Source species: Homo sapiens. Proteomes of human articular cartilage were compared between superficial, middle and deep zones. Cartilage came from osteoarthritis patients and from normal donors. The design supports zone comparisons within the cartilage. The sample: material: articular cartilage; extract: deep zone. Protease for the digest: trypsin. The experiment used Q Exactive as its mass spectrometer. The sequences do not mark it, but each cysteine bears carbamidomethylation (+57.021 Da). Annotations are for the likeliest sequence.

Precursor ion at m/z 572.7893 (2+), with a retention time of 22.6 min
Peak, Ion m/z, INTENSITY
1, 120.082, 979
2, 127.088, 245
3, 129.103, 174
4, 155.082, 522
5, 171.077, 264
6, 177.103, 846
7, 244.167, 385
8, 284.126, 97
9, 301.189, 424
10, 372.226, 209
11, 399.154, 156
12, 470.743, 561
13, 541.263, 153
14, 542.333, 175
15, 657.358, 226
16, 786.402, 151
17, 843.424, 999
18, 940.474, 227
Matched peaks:
ion	m/z
y2+	244.167
y3+	301.189
y4+	372.226
y6+	542.333
y7+	657.358
y8+	786.402
y9+	843.424
y10+	940.474
y10++	470.743
y1-H2O+	129.103
a2+	177.103
internal PG-CO	127.088
internal PG	155.082
internal PGQ(deam)	284.126
internal PGQ(deam)D	399.154
F immonium	120.082
Proposed peptide: GFPGQ(deam)DGLAGPK
Probability correct: 99%
Mods: deamidation on Q5
Matched intensity: 94%
Bonds covered: 8 of 11
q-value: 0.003
From protein: Collagen alpha-1(II) chain (COL2A1, P02458)
Organism: Homo sapiens
Measured neutral mass: 1143.564 Da